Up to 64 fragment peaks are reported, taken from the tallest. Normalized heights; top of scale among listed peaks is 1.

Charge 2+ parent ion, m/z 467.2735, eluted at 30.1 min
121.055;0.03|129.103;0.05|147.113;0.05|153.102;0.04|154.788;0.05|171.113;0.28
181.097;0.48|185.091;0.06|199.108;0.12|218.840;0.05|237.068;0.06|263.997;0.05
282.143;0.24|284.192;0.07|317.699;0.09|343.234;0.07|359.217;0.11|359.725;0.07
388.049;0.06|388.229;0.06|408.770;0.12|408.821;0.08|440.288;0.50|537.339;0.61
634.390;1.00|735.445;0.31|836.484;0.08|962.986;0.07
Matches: {"PTTPPPPVK": "99%"}
Modified residues: none
Monoisotopic mass: 932.5331 Da
Explained intensity: 82%
From protein: NCK-interacting protein with SH3 domain (NCKIPSD, Q9NZQ3)
Position in protein: 179-187
Neutral mass: 932.532 Da
Annotation: y_1 147.113; y_3 343.234; y_4 440.288; y_5 537.339; y_6 634.390; y_6++ 317.699; y_7 735.445; y_8 836.484; b_2 199.108; y_1-H2O 129.103; y_7-H2O++ 359.217; b_2-H2O 181.097; b_3-H2O 282.143; a_2 171.113

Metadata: The biological material was derived from Homo sapiens. The experiment used HCD for fragmentation.